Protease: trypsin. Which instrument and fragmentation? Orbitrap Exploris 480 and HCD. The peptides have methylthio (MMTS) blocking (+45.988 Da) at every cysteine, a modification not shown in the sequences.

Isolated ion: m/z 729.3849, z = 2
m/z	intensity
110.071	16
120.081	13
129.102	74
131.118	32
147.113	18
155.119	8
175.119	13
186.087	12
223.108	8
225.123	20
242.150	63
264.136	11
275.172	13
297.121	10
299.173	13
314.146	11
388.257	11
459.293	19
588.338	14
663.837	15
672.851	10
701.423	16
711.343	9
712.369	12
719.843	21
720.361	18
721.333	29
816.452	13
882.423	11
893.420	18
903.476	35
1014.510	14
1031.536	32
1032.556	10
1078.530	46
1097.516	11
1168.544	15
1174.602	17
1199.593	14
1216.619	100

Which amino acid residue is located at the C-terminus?
Lysine, i.e. K.

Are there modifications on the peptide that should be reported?
Modifications to report: none.

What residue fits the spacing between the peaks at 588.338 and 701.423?
The difference is 113.085, which corresponds to leucine or isoleucine (L/I), residue mass 113.084.

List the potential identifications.
IQGQQSDLEALQK
Assignment confidence: 99%

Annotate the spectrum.
147.113 = y1+ +K | 275.172 = y2+ +Q | 388.257 = y3+ +L | 459.293 = y4+ +A | 588.338 = y5+ +E | 701.423 = y6+ +L | 816.452 = y7+ +D | 903.476 = y8+ +S | 1031.536 = y9+ +Q | 1216.619 = y11+ +GQ | 672.851 = y12++ +Q | 242.150 = b2+ +IQ | 299.173 = b3+ +G | 129.102 = y1-H2O+ | 1014.510 = y9-NH3+ | 1199.593 = y11-NH3+ | 663.837 = y12-H2O++ | 225.123 = b2-NH3+ | 186.087 = internal-QG | 314.146 = internal-QGQ

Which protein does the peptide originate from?
C-type lectin domain family 4 member F (Clec4f, P10716), residues 381 to 393.

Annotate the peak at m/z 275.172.
The peak at m/z 275.172 is assigned to y2+, which represents the last 2 residues (QK), charge 1+.

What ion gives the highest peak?
You are looking at y11+ at m/z 1216.619, which corresponds to the last 11 residues (GQQSDLEALQK), charge 1+.